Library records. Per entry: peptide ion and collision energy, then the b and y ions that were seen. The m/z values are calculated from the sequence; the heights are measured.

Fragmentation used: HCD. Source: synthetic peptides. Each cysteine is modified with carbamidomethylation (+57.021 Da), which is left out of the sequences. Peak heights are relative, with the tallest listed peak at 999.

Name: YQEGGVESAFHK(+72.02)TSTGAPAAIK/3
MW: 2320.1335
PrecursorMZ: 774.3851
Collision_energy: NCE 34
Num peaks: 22
147.113 431 y_1
260.197 279 y_2
292.129 999 b_2
331.234 185 y_3
402.271 69 y_4
421.172 198 b_3
499.324 824 y_5
570.361 107 y_6
627.346 141 y_12++
627.382 120 y_7
700.880 95 y_13++
728.430 174 y_8
779.915 150 y_15++
815.462 319 y_9
844.436 173 y_16++
916.510 563 y_10
950.992 397 y_19++
1015.513 483 y_20++
1116.626 516 y_11
1253.685 273 y_12
1400.753 150 y_13
1558.822 68 y_15

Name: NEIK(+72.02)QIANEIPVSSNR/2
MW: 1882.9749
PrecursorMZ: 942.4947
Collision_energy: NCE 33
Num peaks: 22
175.119 112 y_1
244.093 313 b_2
289.162 20 y_2
357.177 238 b_3
376.194 68 y_3
463.226 134 y_4
557.293 137 b_4
562.294 18 y_5
600.323 26 y_11++
659.347 999 y_6
685.352 111 b_5
772.431 215 y_7
798.436 54 b_6
869.473 55 b_7
901.474 101 y_8
1015.517 297 y_9
1086.554 559 y_10
1112.558 75 b_9
1199.638 359 y_11
1327.696 327 y_12
1527.812 169 y_13
1640.897 26 y_14

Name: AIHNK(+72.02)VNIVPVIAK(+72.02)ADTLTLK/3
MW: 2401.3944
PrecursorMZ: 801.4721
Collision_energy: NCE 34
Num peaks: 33
147.113 141 y_1
185.128 43 b_2
260.197 76 y_2
318.677 40 b_5++
322.187 63 b_3
361.245 127 y_3
368.211 53 b_6++
425.233 313 b_7++
436.230 82 b_4
474.329 69 y_4
481.282 46 y_8++
481.775 315 b_8++
531.309 32 b_9++
573.342 27 y_10++
575.376 161 y_5
579.835 61 b_10++
636.346 275 b_5
671.403 115 y_12++
690.403 186 y_6
735.415 380 b_6
761.440 373 y_7
849.458 785 b_7
961.556 302 y_8
962.542 999 b_8
1032.594 450 y_9
1061.610 561 b_9
1128.652 127 b_20++
1145.678 375 y_10
1244.746 56 y_11
1257.731 67 b_11
1341.799 830 y_12
1370.815 24 b_12
1441.853 25 b_13

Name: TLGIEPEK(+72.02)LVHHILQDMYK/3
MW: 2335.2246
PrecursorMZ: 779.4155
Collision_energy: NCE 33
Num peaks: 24
147.113 270 y_1
215.139 806 b_2
272.160 845 b_3
310.176 307 y_2
385.245 81 b_4
441.217 296 y_3
514.287 55 b_5
524.268 41 y_8++
556.244 185 y_4
684.302 162 y_5
698.874 68 y_11++
797.386 355 y_6
798.932 155 y_12++
863.453 65 y_13++
910.470 215 y_7
911.980 999 y_14++
948.515 163 b_16++
976.501 214 y_15++
1047.529 356 y_8
1061.554 360 y_17++
1184.588 435 y_9
1283.656 242 y_10
1396.741 133 y_11
1822.952 56 y_14

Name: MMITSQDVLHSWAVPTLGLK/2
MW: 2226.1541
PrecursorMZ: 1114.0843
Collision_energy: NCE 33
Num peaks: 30
147.113 148 y_1
260.197 85 y_2
263.088 416 b_2
317.218 247 y_3
376.172 86 b_3
430.302 176 y_4
477.220 73 b_4
531.350 55 y_5
604.843 20 y_11++
628.403 999 y_6
727.471 123 y_7
798.508 81 y_8
807.338 71 b_7
906.406 49 b_8
926.502 16 y_17++
983.044 18 y_18++
984.588 81 y_9
1019.490 41 b_9
1071.620 161 y_10
1156.549 107 b_10
1208.679 166 y_11
1243.581 88 b_11
1321.763 85 y_12
1420.831 36 y_13
1429.660 36 b_12
1500.697 127 b_13
1535.858 33 y_14
1599.766 144 b_14
1750.949 32 y_16
1851.996 27 y_17

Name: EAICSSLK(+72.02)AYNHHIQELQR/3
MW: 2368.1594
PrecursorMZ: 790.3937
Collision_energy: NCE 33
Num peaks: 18
175.119 752 y_1
201.087 840 b_2
314.171 181 b_3
416.262 226 y_3
545.304 184 y_4
669.339 159 y_10++
673.363 320 y_5
704.858 412 y_11++
786.447 276 y_6
804.916 659 y_12++
861.458 347 y_13++
904.974 369 y_14++
923.506 853 y_7
948.490 999 y_15++
1060.565 233 y_8
1174.608 366 y_9
1337.671 490 y_10
1408.708 280 y_11